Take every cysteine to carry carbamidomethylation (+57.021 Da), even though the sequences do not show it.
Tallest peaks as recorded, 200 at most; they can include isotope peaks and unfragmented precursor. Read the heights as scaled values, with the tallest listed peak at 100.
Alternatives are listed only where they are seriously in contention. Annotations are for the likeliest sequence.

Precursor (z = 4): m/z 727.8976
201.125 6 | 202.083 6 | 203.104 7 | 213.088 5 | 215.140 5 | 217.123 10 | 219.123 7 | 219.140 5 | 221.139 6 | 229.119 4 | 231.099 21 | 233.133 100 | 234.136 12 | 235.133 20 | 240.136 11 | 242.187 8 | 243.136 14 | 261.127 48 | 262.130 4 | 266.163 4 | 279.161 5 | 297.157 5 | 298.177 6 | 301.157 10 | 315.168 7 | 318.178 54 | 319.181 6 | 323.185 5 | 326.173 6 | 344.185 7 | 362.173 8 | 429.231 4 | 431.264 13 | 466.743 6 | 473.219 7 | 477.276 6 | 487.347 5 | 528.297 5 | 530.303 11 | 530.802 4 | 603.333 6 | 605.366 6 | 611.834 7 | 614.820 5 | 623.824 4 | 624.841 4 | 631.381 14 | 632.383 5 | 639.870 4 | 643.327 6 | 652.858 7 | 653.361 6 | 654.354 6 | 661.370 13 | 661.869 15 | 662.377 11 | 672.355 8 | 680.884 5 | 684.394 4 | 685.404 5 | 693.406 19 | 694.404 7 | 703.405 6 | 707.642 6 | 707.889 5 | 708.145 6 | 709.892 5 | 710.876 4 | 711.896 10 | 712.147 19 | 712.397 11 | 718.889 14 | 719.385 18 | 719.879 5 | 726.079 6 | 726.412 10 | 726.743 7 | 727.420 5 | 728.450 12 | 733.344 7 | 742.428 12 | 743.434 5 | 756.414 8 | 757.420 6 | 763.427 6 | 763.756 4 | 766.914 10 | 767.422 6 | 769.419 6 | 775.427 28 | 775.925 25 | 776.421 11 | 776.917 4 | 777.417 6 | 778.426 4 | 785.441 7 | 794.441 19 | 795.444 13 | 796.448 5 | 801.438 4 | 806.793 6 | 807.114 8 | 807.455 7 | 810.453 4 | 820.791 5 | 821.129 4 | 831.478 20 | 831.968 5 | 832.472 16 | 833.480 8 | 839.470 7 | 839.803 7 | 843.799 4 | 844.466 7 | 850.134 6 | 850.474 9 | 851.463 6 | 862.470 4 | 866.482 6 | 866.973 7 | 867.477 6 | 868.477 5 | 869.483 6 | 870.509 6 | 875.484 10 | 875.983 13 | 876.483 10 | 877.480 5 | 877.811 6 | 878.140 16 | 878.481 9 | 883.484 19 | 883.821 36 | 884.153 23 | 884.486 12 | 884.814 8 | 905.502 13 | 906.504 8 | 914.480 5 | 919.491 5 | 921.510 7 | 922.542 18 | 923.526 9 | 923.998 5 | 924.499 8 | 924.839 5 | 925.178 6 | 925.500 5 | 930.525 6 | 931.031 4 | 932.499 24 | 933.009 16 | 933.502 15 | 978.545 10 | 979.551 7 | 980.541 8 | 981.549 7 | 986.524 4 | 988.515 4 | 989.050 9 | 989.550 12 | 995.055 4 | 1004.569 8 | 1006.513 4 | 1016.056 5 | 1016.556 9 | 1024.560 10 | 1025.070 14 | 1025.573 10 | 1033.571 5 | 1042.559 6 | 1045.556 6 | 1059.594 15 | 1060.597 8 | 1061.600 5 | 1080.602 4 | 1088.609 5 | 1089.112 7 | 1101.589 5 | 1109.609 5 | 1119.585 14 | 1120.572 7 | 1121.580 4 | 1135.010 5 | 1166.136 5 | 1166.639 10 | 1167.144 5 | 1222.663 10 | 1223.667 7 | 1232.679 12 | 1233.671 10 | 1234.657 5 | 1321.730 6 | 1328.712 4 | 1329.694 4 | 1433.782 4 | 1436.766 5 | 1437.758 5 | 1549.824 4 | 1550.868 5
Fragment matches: 318.18 [y3], 431.26 [y4], 631.38 [y6], 794.44 [y7], 922.54 [y8], 1059.59 [y9], 530.30 [y9²⁺], 1222.66 [y10], 611.83 [y10²⁺], 1321.73 [y11], 661.37 [y11²⁺], 1436.77 [y12], 718.89 [y12²⁺], 1549.82 [y13], 775.43 [y13²⁺], 831.97 [y14²⁺], 875.48 [y15²⁺], 932.50 [y16²⁺], 989.05 [y17²⁺], 1024.56 [y18²⁺], 1088.61 [y19²⁺], 726.08 [y19³⁺], 806.79 [y21³⁺], 883.48 [y23³⁺], 261.13 [b2], 362.17 [b3], 733.34 [b6], 466.74 [b8²⁺], 1045.56 [b9], 623.82 [b11²⁺], 301.16 [y3-NH3], 905.50 [y8-NH3], 1042.56 [y9-NH3], 652.86 [y11-NH3²⁺], 766.91 [y13-NH3²⁺], 866.48 [y15-H2O²⁺], 866.97 [y15-NH3²⁺], 924.00 [y16-NH3²⁺], 980.54 [y17-NH3²⁺], 1016.06 [y18-NH3²⁺], 298.18 [b3-CH4SO], 868.48 [b8-CH4SO], 914.48 [b8-H2O], 614.82 [b11-H2O²⁺], 233.13 [a2], 711.90 [precursor-CH4SO⁴⁺], 201.13 [internal SI], 202.08 [internal NS], 203.10 [internal TE-CO], 213.09 [internal TE-H2O], 215.14 [internal LT], 229.12 [internal ID], 231.10 [internal TE], 242.19 [internal IK], 243.14 [internal EL], 266.16 [internal HK], 297.16 [internal LNS-H2O], 315.17 [internal LNS], 326.17 [internal LTE-H2O], 344.19 [internal LTE], 477.28 [internal YSLI], 528.30 [internal VYHK], 234.14 [a2 isotope], 262.13 [b2 isotope], 319.18 [y3 isotope], 530.80 [y9²⁺ isotope], 632.38 [y6 isotope], 653.36 [y11-NH3²⁺ isotope], 661.87 [y11²⁺ isotope], 712.15 [precursor-CH4SO⁴⁺ isotope], 712.40 [precursor-CH4SO⁴⁺ 2nd isotope], 719.39 [y12²⁺ isotope], 726.41 [y19³⁺ isotope], 726.74 [y19³⁺ 2nd isotope], 767.42 [y13-NH3²⁺ isotope], 775.93 [y13²⁺ isotope], 776.42 [y13²⁺ 2nd isotope], 776.92 [y13²⁺ 3rd isotope], 795.44 [y7 isotope], 796.45 [y7 2nd isotope], 867.48 [y15-NH3²⁺ isotope], 875.98 [y15²⁺ isotope], 876.48 [y15²⁺ 2nd isotope], 883.82 [y23³⁺ isotope], 884.15 [y23³⁺ 2nd isotope], 884.49 [y23³⁺ 3rd isotope], 906.50 [y8-NH3 isotope], 924.50 [y16-NH3²⁺ isotope], 989.55 [y17²⁺ isotope], 1016.56 [y18-NH3²⁺ isotope], 1025.07 [y18²⁺ isotope], 1025.57 [y18²⁺ 2nd isotope], 1060.60 [y9 isotope], 1061.60 [y9 2nd isotope], 1089.11 [y19²⁺ isotope], 1223.67 [y10 isotope], 1437.76 [y12 isotope]
Assignment: M(+15.99)LTELEKALNSIIDVYHKYSLIKGN (99%)
Molecular formula: C131H214N32O40S
Mass error: +6.8 ppm
Bonds covered: 19 of 24
Source protein: Protein S100-A8 (S100A8, P05109)
Location: 1-25
Protein's organism: Homo sapiens
Order not fixed by the main ion series: M1-L2, L5-E6, S20-L21, K23-N25

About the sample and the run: The sample material stems from Homo sapiens. The peptide ions were fragmented by HCD.